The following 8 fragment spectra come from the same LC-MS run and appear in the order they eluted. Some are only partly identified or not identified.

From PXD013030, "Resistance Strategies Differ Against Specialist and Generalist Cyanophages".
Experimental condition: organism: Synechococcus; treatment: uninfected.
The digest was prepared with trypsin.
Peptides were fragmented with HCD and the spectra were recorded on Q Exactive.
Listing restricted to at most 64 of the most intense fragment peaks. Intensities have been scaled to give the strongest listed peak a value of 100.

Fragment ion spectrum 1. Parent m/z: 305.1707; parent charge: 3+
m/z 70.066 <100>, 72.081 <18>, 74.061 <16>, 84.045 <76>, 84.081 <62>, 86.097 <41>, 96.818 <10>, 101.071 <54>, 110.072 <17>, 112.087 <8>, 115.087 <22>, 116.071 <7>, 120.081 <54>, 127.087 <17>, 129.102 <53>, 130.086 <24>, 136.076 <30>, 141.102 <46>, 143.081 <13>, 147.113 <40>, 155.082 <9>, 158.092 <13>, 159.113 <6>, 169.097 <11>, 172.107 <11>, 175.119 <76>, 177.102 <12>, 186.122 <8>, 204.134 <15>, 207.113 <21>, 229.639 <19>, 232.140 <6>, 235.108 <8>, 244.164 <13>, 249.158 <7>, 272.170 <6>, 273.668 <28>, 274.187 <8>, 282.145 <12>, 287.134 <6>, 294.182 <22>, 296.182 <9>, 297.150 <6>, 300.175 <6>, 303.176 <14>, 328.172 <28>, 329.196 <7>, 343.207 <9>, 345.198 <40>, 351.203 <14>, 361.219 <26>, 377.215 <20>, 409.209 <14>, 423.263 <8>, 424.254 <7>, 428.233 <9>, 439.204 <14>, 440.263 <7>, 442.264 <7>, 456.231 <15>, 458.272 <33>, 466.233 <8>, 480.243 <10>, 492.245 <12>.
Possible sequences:
* [Carbamidomethyl]-RGGQPSVR (fair)
Fragment annotation:
Imm-P	70.066
Imm-V	72.081
Imm-Q-NH3	84.045
Imm-Q	101.071
Imm-R-NH3	112.087
y1-NH3	158.092
y3-H2O²⁺	172.107
y1	175.119
y4²⁺	229.639
y2	274.187
a3	300.175
b3	328.172
y3-H2O	343.207
y3	361.219
a4	428.233
b4-NH3	439.204
y4-H2O	440.263
b4	456.231
y4	458.272

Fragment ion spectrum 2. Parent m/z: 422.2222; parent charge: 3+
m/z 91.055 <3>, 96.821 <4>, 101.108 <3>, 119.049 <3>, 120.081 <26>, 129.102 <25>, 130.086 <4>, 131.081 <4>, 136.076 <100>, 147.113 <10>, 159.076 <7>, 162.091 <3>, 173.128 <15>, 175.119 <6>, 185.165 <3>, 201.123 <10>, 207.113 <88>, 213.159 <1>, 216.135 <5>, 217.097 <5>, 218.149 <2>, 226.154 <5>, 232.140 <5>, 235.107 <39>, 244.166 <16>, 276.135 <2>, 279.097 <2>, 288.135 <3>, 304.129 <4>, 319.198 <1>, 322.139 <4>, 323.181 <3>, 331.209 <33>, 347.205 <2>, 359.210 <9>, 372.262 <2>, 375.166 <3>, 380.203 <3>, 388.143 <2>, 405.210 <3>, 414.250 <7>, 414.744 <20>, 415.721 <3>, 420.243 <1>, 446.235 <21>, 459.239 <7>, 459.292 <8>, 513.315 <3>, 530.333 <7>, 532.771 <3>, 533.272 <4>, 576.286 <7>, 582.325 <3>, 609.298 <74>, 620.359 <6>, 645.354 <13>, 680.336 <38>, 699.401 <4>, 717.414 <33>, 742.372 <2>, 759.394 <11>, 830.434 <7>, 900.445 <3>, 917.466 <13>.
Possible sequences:
* ISFSANN[Deamidated]ASKPK (firm)
Mods: deamidation on N7 | Monoisotopic mass: 1263.6459 Da | Order not fixed by the main ion series: none
Fragment annotation:
Imm-K	101.108
Imm-F	120.081
y1-H2O	129.102
y1-NH3	130.086
y1	147.113
a2	173.128
b2	201.123
y2-H2O	226.154
y2	244.166
int SFS-H2O	304.129
int SFS	322.139
y6²⁺	323.181
y3	372.262
y7²⁺	380.203
int SANN[Deamidated]	388.143
y8²⁺	415.721
y9²⁺	459.239
y4	459.292
y5	530.333
y10²⁺	532.771
y10²⁺ isotope	533.272
y11²⁺	576.286
y6	645.354
y7-NH3	742.372
y7	759.394
y8	830.434
y9-NH3	900.445
y9	917.466

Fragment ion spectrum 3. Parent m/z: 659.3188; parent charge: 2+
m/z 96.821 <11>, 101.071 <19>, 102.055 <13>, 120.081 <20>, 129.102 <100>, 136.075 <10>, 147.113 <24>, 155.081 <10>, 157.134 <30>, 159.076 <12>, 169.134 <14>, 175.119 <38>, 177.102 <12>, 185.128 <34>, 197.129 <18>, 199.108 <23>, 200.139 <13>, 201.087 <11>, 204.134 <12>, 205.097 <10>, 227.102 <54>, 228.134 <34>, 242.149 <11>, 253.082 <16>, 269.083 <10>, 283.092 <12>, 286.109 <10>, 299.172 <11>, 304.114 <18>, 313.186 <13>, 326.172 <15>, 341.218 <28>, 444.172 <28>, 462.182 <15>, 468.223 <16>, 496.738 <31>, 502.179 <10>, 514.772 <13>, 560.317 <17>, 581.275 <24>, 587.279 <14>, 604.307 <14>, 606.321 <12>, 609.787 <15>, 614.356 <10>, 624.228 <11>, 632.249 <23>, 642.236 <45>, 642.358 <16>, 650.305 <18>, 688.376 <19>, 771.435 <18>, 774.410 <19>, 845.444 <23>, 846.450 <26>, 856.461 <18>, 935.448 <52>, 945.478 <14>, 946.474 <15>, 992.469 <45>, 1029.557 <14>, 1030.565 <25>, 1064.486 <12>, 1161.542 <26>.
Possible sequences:
* [Carbamidomethyl]-VPEPEFEGQTK (speculative)
* VPEPE[Carbamidomethyl]FEGQTK (speculative)
* VPEPEFE[Carbamidomethyl]GQTK (speculative)
Same sequence; the site is what is uncertain.
Fragment annotation, taking the likeliest candidate:
Imm-Q	101.071
Imm-E	102.055
Imm-F	120.081
a1	129.102
y1	147.113
y8²⁺	468.223
y10²⁺	581.275
y8	935.448
y9	1064.486
y10	1161.542

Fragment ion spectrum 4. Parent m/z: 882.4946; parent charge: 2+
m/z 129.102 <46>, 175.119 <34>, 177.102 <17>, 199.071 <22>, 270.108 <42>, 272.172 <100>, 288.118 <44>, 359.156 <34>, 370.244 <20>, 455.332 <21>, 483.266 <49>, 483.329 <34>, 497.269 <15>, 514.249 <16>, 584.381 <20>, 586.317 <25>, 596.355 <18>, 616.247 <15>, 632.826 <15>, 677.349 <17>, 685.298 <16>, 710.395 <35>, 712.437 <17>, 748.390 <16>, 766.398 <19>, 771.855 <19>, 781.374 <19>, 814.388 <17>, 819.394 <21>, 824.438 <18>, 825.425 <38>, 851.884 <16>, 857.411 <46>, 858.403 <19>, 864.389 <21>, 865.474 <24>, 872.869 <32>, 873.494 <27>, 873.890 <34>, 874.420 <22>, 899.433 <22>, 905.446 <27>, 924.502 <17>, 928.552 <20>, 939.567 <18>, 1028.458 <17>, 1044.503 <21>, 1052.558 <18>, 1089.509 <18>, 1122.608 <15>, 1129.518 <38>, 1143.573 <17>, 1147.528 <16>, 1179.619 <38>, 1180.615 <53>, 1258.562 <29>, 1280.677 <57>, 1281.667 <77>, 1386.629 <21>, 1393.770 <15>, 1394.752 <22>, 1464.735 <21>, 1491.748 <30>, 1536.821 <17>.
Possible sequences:
* KVAALTGAQVN[Deamidated]NLPNPR (good)
* KVAALTGAQVNN[Deamidated]LPNPR (speculative)
Same sequence; the site is what is uncertain.
Mods: deamidation on N11 | Monoisotopic mass: 1762.9690 Da | Order not fixed by the main ion series: K1-V2, G7-A8, P14-N15
Fragment annotation, taking the likeliest candidate:
y1	175.119
y2	272.172
b4	370.244
y4	483.266
b5	483.329
b6	584.381
y5	596.355
y12-NH3²⁺	632.826
y6	710.395
b8	712.437
y7	825.425
precursor-H2O²⁺	873.494
y8	924.502
b10	939.567
y9	1052.558
y11	1180.615
y12	1281.667
y13	1394.752
y15	1536.821

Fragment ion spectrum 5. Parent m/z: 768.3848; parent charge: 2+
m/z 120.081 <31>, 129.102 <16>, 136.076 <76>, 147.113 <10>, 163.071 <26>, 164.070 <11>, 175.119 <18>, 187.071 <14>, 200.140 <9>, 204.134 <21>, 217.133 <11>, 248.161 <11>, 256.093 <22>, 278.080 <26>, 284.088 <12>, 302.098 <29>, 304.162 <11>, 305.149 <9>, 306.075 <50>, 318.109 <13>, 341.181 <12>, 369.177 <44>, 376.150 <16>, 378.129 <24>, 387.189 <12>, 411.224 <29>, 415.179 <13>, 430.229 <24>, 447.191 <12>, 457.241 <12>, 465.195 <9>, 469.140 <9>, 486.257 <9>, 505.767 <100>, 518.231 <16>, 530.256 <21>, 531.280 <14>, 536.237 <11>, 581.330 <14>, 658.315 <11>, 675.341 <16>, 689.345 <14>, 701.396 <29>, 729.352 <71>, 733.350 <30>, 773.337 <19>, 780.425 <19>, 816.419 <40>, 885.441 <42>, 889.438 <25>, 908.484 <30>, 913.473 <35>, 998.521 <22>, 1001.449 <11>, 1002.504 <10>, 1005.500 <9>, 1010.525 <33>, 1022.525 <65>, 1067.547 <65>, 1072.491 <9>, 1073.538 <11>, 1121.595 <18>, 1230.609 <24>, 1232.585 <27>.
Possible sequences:
* ADS[Formyl]LVNGAAQAVYTK (good)
Mods: formylation on S3 | Monoisotopic mass: 1534.7627 Da | Order not fixed by the main ion series: A1-D2, G7-A8, A9-Q10, A11-V12
Fragment annotation:
y1-H2O	129.102
Imm-Y	136.076
y1	147.113
b2	187.071
y2	248.161
b3-H2O	284.088
b3	302.098
a4	387.189
y3	411.224
b4	415.179
y5	581.330
y7	780.425
y9	908.484
y10-NH3	1005.500
y10	1022.525
y11	1121.595

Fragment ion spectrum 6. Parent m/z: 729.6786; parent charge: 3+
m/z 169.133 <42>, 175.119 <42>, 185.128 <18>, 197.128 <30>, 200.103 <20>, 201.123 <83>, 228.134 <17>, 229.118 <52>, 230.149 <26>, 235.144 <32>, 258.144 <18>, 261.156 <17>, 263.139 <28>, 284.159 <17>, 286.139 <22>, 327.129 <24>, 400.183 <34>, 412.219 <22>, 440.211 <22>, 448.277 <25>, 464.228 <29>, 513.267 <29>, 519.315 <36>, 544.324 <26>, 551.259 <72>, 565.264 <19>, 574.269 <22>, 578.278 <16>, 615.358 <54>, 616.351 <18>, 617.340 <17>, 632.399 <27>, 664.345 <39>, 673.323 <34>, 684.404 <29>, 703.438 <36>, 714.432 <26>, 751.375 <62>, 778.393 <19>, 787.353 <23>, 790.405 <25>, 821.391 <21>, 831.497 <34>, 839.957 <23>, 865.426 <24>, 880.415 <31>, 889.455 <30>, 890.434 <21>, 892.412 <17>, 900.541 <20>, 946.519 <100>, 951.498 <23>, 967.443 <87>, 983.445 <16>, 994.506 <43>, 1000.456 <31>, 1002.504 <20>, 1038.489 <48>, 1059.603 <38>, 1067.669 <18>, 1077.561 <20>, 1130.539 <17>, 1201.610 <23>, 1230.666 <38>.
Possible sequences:
* QASGLQSDVNFASESLSSAMR with an M+2 precursor (firm)
Mods: none | Monoisotopic mass: 2184.0117 Da | Order not fixed by the main ion series: Q1-A2, S3-D8, V9-N10, S18-M20
Fragment annotation:
y1	175.119
b2	200.103
int SGL	258.144
b4-NH3	327.129
b5-NH3	440.211
y4	464.228
y5	551.259
y6	664.345
y7	751.375
b8	787.353
y8	880.415
y9	967.443
b10-NH3	983.445
b10	1000.456
y10	1038.489

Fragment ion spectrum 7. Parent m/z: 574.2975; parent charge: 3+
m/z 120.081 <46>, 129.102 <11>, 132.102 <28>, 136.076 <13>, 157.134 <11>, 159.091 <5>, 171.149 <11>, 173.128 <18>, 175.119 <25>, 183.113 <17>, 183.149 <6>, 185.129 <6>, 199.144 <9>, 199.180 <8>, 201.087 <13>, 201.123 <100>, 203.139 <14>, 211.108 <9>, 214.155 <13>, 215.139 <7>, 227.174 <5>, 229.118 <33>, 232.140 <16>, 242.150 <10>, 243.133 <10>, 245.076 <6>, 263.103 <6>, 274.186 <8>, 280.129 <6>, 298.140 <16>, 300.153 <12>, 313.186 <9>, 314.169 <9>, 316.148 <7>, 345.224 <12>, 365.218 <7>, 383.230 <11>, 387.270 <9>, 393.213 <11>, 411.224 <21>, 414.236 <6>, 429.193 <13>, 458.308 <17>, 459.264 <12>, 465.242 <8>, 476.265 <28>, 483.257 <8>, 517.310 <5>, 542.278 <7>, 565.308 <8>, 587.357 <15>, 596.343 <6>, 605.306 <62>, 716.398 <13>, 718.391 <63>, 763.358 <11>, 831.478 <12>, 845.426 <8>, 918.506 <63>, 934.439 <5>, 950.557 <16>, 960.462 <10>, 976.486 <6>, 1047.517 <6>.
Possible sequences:
* [Carbamidomethyl]-ALATSLFDEEEALVR (fair)
Fragment annotation:
Imm-F	120.081
y1	175.119
a2	214.155
b2	242.150
y2	274.186
b3	313.186
int EAL	314.169
y3	387.270
b4	414.236
y4	458.308
b5-H2O	483.257
y5	587.357
b6-H2O	596.343
y6	716.398
y7	845.426
y8	960.462

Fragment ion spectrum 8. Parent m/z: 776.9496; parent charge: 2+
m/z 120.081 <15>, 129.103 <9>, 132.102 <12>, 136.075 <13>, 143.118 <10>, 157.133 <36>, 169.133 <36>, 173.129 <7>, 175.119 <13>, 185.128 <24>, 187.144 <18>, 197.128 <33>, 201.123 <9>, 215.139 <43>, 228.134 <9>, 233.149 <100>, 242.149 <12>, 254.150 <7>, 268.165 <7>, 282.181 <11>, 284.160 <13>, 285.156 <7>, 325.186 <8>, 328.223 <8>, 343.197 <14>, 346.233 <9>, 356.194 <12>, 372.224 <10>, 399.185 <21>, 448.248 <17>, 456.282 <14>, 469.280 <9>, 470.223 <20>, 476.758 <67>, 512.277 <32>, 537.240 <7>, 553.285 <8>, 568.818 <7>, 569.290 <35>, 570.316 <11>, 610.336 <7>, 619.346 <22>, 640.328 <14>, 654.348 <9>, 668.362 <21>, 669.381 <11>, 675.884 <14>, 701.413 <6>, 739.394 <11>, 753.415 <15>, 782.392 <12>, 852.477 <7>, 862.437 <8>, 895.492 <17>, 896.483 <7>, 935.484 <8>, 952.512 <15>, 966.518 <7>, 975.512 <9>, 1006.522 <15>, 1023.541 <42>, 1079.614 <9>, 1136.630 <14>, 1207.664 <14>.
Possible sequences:
* AIPVSDAVVNLGALTL (firm)
Mods: none | Monoisotopic mass: 1551.8872 Da | Specificity: one end was not made by the enzyme | Order not fixed by the main ion series: A1-I2, V4-A7
Fragment annotation:
y1	132.102
a2	157.133
b2	185.128
y2-H2O	215.139
y2	233.149
int LGA	242.149
b3	282.181
int PVS	284.160
int NLG	285.156
y3-H2O	328.223
int GALT	343.197
y3	346.233
int NLGA	356.194
int PVSD	399.185
y5-H2O	456.282
int PVSDA	470.223
int PVSDAV	569.290
b7	654.348
y7	701.413
b8	753.415
b9	852.477
b10	966.518
b11	1079.614
b12	1136.630
b13	1207.664